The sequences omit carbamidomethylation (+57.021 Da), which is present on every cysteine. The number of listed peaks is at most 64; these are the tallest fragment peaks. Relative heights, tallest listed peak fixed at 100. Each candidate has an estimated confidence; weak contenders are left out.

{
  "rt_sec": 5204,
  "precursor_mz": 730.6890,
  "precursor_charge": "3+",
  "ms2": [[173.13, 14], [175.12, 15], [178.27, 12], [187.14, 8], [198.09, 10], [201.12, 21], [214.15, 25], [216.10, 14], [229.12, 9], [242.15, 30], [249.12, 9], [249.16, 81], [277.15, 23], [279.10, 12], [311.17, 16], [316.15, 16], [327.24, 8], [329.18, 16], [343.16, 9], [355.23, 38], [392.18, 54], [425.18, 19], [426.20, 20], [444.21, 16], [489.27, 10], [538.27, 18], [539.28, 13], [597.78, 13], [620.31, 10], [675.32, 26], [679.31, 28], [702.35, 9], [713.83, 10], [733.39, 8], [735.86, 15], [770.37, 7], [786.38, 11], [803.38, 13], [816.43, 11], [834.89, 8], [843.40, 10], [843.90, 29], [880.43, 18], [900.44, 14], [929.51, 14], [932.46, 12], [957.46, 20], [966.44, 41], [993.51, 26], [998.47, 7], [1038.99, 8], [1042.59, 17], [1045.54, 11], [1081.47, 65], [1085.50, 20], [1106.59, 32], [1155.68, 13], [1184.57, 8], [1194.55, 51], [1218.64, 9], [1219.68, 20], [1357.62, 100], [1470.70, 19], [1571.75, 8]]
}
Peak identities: y(1)+ +R at 175.12, y(3)+ +SM[Dioxidation] at 425.18, y(4)+ +L at 538.27, y(5)+ +H at 675.32, y(6)+ +Q at 803.38, y(7)+ +Y at 966.44, y(8)+ +D at 1081.47, y(9)+ +I at 1194.55, y(9)++ at 597.78, y(10)+ +Y at 1357.62, y(10)++ at 679.31, y(11)+ +I at 1470.70, y(11)++ at 735.86, y(12)+ +T at 1571.75, y(12)++ at 786.38, y(13)++ +N at 843.40, y(15)++ +DL at 957.46, y(16)++ +Y at 1038.99, b(2)+ +IY at 277.15, b(3)+ +D at 392.18, y(13)-NH3++ at 834.89, b(6)-H2O+ at 702.35, a(2)+ at 249.16, internal LS-CO at 173.13, internal NT-H2O at 198.09, internal LS at 201.12, internal NT at 216.10, internal DL at 229.12, internal YD at 279.10, internal LNT-H2O at 311.17, internal LNT at 329.18, internal DLN at 343.16, internal DLNT at 444.21
Likeliest peptide: IYDLNTIYIDYQHLSM[Dioxidation]R
Estimated confidence: 90%
Mass error: -0.5 ppm; Intensity explained: 62%; Organism: Saccharomyces cerevisiae; Precursor neutral mass: 2189.045 Da; Order taken from the database: S15-M16

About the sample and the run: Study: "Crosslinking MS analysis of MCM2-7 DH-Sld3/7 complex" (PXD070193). This one is from Saccharomyces cerevisiae. Experimental condition: run type: fraction series; material: purified MCM2-7 double hexamer-Sld3/Sld7 protein complex; treatment: BS3 crosslinking; dose: 5 mM BS3; extract: tryptic peptides, size exclusion enriched crosslinked peptides; fraction: SEC fraction 9. Peptides were produced with trypsin as the protease. Spectra from Orbitrap Fusion Lumos.